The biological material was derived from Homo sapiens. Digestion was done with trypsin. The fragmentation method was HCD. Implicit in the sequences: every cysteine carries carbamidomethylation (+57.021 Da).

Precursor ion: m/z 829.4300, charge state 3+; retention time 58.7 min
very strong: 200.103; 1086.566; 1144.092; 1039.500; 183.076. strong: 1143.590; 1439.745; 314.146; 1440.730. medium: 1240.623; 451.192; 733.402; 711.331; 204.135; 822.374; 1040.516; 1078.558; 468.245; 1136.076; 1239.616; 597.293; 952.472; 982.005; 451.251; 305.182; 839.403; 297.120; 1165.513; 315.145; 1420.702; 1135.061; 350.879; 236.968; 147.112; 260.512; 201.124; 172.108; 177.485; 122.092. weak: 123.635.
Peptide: AQNPLGSQHISLSLSLQNEYTGK via the M+1 peak (0.90)
Molecular formula: C107H173N31O37
Taxon: Homo sapiens
Order not shown by the fragments: A1-Q2, P4-I10, S11-L12, S13-L14
Annotation: 200.10 [b2], 1086.57 [y20^2], 1144.09 [y21^2 13C], 1039.50 [y9], 183.08 [b2-NH3], 1143.59 [y21^2], 1439.75 [y13], 314.15 [b3], 1240.62 [y11 13C], 711.33 [y6], 204.14 [y2], 822.37 [y7-NH3], 468.25 [y4], 1239.62 [y11], 597.29 [y5], 952.47 [y8], 305.18 [y3], 839.40 [y7], 297.12 [b3-NH3], 1135.06 [y21-NH3^2], 147.11 [y1], 201.12 [internal IS], 172.11 [a2]